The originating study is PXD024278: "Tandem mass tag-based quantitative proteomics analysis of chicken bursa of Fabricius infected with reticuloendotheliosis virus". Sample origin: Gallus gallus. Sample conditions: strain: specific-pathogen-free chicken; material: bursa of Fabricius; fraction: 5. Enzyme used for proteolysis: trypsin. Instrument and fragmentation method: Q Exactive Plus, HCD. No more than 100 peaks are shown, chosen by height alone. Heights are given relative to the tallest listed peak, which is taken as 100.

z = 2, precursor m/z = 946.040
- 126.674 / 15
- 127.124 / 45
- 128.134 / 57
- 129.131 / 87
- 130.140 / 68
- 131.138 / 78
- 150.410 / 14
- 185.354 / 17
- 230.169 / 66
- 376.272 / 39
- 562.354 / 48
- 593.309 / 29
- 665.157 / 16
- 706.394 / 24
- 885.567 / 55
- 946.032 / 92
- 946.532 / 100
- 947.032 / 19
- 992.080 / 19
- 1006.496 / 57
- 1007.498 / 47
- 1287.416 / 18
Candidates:
  (tmt)-FSELANDPILWK(tmt) | 90%
PTMs: a TMT 6/10/11-plex tag on the N-terminus and a TMT 6/10/11-plex tag on K12 | Calculated monoisotopic mass: 1890.0657 Da | Matched intensity: 90% | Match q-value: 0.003 | From protein: F-box only protein 11 (FBXO11, A0A8V0YWG2) | Taxon: Gallus gallus | Order not fixed by the main ion series: F1-E3, A5-D7, P8-L10
Ion assignments: 376.27: y(1) +K(tmt) | 562.35: y(2) +W | 885.57: y(5) +PIL | 593.31: b(3) +(tmt)-FSE | 706.39: b(4) +L | 1006.50: b(7) +AND | 946.03: precursor++ | 230.17: whole tag | 127.12: reporter | 128.13: reporter | 129.13: reporter | 130.14: reporter | 131.14: reporter | 946.53: precursor++ 13C | 947.03: precursor++ 13C2 | 1007.50: b(7) 13C